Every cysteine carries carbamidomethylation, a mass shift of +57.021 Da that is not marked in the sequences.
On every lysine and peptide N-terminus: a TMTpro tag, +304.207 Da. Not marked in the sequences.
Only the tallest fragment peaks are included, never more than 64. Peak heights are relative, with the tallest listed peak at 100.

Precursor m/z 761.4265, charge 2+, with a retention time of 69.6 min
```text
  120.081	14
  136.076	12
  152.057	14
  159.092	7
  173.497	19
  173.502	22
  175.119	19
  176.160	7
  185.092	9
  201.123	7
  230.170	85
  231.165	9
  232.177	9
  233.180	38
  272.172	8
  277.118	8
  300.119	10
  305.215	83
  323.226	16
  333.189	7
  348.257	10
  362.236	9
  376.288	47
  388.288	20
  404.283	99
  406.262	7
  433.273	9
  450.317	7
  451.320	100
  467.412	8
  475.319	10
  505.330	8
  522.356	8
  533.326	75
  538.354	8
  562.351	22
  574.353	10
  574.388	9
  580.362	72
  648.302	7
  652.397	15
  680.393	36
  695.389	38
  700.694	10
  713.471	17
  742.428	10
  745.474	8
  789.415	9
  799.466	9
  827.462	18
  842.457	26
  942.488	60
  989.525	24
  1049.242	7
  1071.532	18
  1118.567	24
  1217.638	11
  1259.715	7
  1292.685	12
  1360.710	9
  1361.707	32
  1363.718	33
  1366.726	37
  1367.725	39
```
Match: DIFFDEK (confidence 75%)
Peak identities:
```text
  120.081	14 = Imm-F
  136.076	12 = ?
  152.057	14 = ?
  159.092	7 = ?
  173.497	19 = ?
  173.502	22 = ?
  175.119	19 = ?
  176.160	7 = ?
  185.092	9 = ?
  201.123	7 = ?
  230.170	85 = ?
  231.165	9 = ?
  232.177	9 = ?
  233.180	38 = ?
  272.172	8 = ?
  277.118	8 = ?
  300.119	10 = ?
  305.215	83 = cleaved tag
  323.226	16 = ?
  333.189	7 = ?
  348.257	10 = ?
  362.236	9 = ?
  376.288	47 = ?
  388.288	20 = ?
  404.283	99 = ?
  406.262	7 = ?
  433.273	9 = ?
  450.317	7 = ?
  451.320	100 = y1
  467.412	8 = ?
  475.319	10 = ?
  505.330	8 = a2
  522.356	8 = ?
  533.326	75 = b2
  538.354	8 = ?
  562.351	22 = y2-H2O
  574.353	10 = ?
  574.388	9 = ?
  580.362	72 = y2
  648.302	7 = ?
  652.397	15 = a3
  680.393	36 = b3
  695.389	38 = y3
  700.694	10 = ?
  713.471	17 = ?
  742.428	10 = ?
  745.474	8 = ?
  789.415	9 = ?
  799.466	9 = a4
  827.462	18 = b4
  842.457	26 = y4
  942.488	60 = b5
  989.525	24 = y5
  1049.242	7 = ?
  1071.532	18 = b6
  1118.567	24 = ?
  1217.638	11 = ?
  1259.715	7 = ?
  1292.685	12 = ?
  1360.710	9 = ?
  1361.707	32 = ?
  1363.718	33 = ?
  1366.726	37 = ?
  1367.725	39 = ?
```

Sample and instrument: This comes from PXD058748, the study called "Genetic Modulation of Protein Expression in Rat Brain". The sample was obtained from Rattus norvegicus. Experimental condition: material: whole brain. Protein cleavage by trypsin. Spectra were acquired by HCD fragmentation; the instrument was Orbitrap Fusion.